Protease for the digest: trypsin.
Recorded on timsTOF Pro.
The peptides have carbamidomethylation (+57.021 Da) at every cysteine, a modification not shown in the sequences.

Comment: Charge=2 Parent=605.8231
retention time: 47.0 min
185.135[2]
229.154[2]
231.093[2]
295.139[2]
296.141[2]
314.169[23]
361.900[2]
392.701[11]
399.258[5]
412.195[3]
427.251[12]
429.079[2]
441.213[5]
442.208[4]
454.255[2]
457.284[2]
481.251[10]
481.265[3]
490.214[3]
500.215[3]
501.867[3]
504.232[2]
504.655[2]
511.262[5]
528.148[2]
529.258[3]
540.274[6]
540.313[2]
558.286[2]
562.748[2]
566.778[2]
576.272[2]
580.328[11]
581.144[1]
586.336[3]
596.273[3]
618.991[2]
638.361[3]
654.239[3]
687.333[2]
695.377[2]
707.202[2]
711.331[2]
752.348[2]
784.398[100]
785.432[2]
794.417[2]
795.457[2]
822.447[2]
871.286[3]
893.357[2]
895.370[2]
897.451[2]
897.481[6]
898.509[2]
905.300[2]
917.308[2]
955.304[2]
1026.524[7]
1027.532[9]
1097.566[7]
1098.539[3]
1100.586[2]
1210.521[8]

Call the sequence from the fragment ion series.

A precursor at m/z 605.8231 with charge 2+ means a neutral mass of 1209.632 Da.

y ions: C-terminus first, starting mass water plus a proton (19.018):
y 441.213: +422.195 = a gap, left open
y 540.274: +99.061 = V
y 687.333: +147.059 = F
y 784.398: +97.065 = P
y 897.481: +113.083 = L/I
y 1026.524: +129.043 = E
y 1097.566: +71.042 = A
Last y ion to MH+: 113.07 = L/I

b ladder as read from the N-terminus, with a proton (1.007) as the base:
b 314.169: +313.162 = a gap, left open
b 427.251: +113.082 = L/I

That gives LAELPFV[gap 422.195]; these steps do not settle the rest. Leu and Ile weigh the same, so both are written L.

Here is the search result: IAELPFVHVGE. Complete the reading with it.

Gap 422.195 -> HVGE (422.191)
Peptide mass: 1209.639 Da (calculated).

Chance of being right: 99%
Ion assignments: 441.213 -> y4, 540.274 -> y5, 687.333 -> y6, 784.398 -> y7, 392.701 -> y7(2+), 897.481 -> y8, 1026.524 -> y9, 1097.566 -> y10, 314.169 -> b3, 427.251 -> b4, 454.255 -> b8(2+), 399.258 -> a4, 481.251 -> PFVH internal, 1027.532 -> y9 13C